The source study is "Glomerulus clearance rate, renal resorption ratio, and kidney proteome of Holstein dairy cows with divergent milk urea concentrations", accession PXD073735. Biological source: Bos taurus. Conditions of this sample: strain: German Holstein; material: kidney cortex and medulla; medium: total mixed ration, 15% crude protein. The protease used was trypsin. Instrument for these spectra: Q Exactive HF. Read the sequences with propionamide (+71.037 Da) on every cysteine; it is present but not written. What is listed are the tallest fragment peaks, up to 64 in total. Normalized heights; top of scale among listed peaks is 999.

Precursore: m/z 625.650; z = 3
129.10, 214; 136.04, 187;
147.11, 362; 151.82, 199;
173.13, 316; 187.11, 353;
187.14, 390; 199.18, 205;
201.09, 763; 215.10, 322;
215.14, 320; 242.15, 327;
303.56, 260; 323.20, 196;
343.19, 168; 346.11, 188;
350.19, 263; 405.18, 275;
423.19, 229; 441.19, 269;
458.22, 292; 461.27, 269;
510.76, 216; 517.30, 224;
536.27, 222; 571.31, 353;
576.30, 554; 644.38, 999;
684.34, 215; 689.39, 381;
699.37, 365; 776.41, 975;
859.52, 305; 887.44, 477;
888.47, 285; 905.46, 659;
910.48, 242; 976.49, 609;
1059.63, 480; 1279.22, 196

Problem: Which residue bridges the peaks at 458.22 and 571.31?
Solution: The observed gap, 113.09, agrees with the residue mass of leucine or isoleucine (L/I), 113.08.

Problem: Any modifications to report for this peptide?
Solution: The answer is no.

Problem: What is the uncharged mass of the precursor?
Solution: A neutral mass of 1873.928 Da follows from (m/z − 1.00728) × 3.

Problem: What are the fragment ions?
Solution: 147.11 = y1, 461.27 = y4, 576.30 = y5, 689.39 = y6, 776.41 = y7, 905.46 = y8, 976.49 = y9, 242.15 = b2, 458.22 = b4, 571.31 = b5, 699.37 = b6, 129.10 = y1-H2O, 887.44 = y8-H2O, 441.19 = b4-NH3, 187.14 = internal-TL-CO, 201.09 = internal-AE, 215.14 = internal-TL

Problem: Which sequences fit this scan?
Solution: QLDTLQAEAESLDNTVK
Certainty: 99%

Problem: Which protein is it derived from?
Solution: Laminin subunit beta-1 (LAMB1, F1MNT4), residues 1284 to 1300.

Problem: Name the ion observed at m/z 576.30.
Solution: Ion y5 is the peak at m/z 576.30: the last 5 residues (DNTVK), charge 1+.

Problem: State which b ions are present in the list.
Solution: b2, b4, b5 and b6.